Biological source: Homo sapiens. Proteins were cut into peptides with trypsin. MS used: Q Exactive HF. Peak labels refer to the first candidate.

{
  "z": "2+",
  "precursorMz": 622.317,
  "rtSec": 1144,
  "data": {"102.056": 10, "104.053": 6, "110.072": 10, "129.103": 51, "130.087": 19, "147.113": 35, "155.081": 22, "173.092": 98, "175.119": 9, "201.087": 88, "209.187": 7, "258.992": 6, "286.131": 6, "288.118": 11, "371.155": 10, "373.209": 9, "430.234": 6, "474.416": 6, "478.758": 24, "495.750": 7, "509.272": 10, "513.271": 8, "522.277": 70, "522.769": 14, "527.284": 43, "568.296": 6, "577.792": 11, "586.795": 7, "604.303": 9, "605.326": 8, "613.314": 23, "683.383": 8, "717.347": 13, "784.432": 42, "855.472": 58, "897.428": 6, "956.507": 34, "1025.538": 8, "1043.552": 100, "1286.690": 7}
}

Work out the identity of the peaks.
{"102.056": "immonium E", "129.103": "y1-18", "130.087": "y1-17", "147.113": "y1", "155.081": "internal PG", "173.092": "a2", "201.087": "b2", "288.118": "b3", "371.155": "b4-18", "373.209": "y3", "430.234": "y4", "478.758": "y9(2+)", "509.272": "y5-18", "513.271": "y10-18(2+)", "522.277": "y10(2+)", "527.284": "y5", "577.792": "y11-18(2+)", "586.795": "y11(2+)", "613.314": "p-18(2+)", "683.383": "y6", "717.347": "b7", "784.432": "y7", "855.472": "y8", "956.507": "y9", "1025.538": "y10-18", "1043.552": "y10"}

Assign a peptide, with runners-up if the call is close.
AESTATRPGPEK
Posterior probability: 99%

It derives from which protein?
Multidrug and toxin extrusion protein 2 (SLC47A2, Q86VL8), residues 513 to 524.